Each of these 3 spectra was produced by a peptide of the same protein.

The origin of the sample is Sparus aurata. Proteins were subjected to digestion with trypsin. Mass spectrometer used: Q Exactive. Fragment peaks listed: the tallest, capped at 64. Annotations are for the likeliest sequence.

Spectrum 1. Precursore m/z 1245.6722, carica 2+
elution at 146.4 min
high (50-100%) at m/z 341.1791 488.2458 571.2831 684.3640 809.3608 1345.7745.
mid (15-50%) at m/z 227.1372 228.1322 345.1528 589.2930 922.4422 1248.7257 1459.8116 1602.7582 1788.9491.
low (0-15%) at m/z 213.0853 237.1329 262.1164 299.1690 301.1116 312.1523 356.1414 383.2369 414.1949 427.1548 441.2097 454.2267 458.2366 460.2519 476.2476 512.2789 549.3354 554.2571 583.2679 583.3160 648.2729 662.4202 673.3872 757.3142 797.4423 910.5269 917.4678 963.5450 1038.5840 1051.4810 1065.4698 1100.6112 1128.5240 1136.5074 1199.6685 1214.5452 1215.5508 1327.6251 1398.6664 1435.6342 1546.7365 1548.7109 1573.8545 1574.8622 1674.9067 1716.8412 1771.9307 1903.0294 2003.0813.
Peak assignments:
383.2369,y3
512.2789,y4
583.3160,y5
684.3640,y6
797.4423,y7
910.5269,y8
1038.5840,y10
1248.7257,y12
1345.7745,y13
673.3872,y13++
1459.8116,y14
1573.8545,y15
1674.9067,y16
1788.9491,y17
2003.0813,y19
227.1372,b2
341.1791,b3
488.2458,b4
589.2930,b5
917.4678,b8
963.5450,y9-H2O
1771.9307,y17-NH3
571.2831,b5-H2O
1128.5240,b10-NH3
460.2519,a4
228.1322,internal LN
237.1329,internal HV
262.1164,internal NF
476.2476,internal LNFT
549.3354,internal PPLGAL
1574.8622,y15 isotope
Candidate: (ac)-ALNFTINTNNPPLGALLTAEHVK
Probability correct: 99%

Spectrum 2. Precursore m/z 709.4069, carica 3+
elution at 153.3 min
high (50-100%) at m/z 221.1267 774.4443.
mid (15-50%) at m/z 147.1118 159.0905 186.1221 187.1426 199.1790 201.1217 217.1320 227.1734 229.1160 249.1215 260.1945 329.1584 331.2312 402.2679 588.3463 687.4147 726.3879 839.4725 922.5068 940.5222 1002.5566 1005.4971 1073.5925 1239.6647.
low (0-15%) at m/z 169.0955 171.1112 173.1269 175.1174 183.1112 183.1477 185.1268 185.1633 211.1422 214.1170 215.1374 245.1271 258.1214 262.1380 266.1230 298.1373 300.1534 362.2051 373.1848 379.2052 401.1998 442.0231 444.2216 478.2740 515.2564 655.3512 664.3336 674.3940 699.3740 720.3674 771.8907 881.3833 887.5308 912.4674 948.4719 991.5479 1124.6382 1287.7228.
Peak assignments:
147.1118,y1
260.1945,y2
331.2312,y3
402.2679,y4
588.3463,y5
687.4147,y6
774.4443,y7
887.5308,y8
1002.5566,y9
1073.5925,y10
1287.7228,y12
249.1215,b2
362.2051,b3
655.3512,b6
726.3879,b7
839.4725,b8
940.5222,b9
1124.6382,b11
1239.6647,b12
922.5068,b9-H2O
221.1267,a2
173.1269,internal LS-CO
183.1112,internal LS-H2O
185.1268,internal AI
187.1426,internal IT-CO
201.1217,internal LS
215.1374,internal IT
229.1160,internal DL
258.1214,internal WA
266.1230,internal GHA
300.1534,internal LAD
329.1584,internal WAA
373.1848,internal SVW
379.2052,internal GHAI
401.1998,internal TLAD
444.2216,internal SVWA
159.0905,immonium W
Candidate: TFLVGHAITLADLSVWAALK
Probability correct: 99%

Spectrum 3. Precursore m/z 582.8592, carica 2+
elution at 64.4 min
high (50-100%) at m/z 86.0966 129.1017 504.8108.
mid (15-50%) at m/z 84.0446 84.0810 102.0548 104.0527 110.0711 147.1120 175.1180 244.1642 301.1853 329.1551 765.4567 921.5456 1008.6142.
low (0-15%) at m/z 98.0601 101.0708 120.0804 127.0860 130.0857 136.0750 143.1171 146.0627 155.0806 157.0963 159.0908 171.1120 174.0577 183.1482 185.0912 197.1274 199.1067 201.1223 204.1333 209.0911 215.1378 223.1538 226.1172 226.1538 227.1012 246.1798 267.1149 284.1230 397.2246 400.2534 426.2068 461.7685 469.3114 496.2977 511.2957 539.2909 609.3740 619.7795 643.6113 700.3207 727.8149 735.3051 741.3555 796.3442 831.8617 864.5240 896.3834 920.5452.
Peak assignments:
147.1120,y1
244.1642,y2
301.1853,y3
400.2534,y4
1008.6142,y9
504.8108,y9++
157.0963,b2
765.4567,b7
864.5240,b8
921.5456,b9
130.0857,y1-NH3
496.2977,y9-NH3++
129.1017,a2
226.1538,a3
127.0860,internal GP-CO
155.0806,internal GP
197.1274,internal VP
84.0446,immonium E-H2O
84.0810,immonium K-NH3
86.0966,immonium L/I
102.0548,immonium E
Candidate: GVPIRLEVGPK
Probability correct: 99%
Probable co-eluting peptide: RGDPIPEGWGC(cam)DAQGK (3+, m/z 581.60): y2 204.1333, b3 329.1551, b4 426.2068, b5 539.2909, y7 735.3051

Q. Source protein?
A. Bifunctional glutamate/proline--tRNA ligase (EPRS1, A0A671YUF6).